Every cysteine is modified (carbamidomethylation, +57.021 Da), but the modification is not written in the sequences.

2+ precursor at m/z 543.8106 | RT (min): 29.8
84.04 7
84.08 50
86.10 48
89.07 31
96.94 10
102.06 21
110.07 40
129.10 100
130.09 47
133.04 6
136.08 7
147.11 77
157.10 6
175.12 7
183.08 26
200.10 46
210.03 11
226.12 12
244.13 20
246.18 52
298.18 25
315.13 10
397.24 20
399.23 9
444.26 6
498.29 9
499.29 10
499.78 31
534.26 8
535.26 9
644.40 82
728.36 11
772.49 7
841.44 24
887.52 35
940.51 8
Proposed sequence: AQDKPSTLVK
ID confidence: 99%
Modifications: none; Elemental formula: C47H83N13O16; Error: -1.3 ppm; Share of listed intensity explained: 77%; Bond coverage: 6 of 9; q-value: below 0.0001; From protein: LD18904p (schlank, Q9W423); Protein's organism: Drosophila melanogaster; Neutral mass: 1085.607 Da; Residues whose order the peaks leave open: A1-Q2, P5-T7
Annotated peaks: 129.10 -> y1-H2O, 644.40 -> y6, 147.11 -> y1, 246.18 -> y2, 84.08 -> imm(K-NH3), 86.10 -> imm(L/I), 130.09 -> y1-NH3, 200.10 -> b2, 887.52 -> y8, 499.78 -> y9-NH3(2+), 183.08 -> b2-NH3, 841.44 -> b8, 244.13 -> int DK, 728.36 -> b7, 315.13 -> b3, 499.29 -> y9-H2O(2+), 399.23 -> int PSTL, 498.29 -> int PSTLV, 940.51 -> b9, 772.49 -> y7, 84.04 -> imm(Q-NH3), 444.26 -> y8(2+)

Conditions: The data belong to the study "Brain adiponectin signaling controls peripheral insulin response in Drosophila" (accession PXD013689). In terms of species, the sample is from Drosophila melanogaster. The sample: material: whole larvae lysate; extract: anti-Myc immunoprecipitation. The proteins underwent trypsin digestion. Instrument = Q Exactive.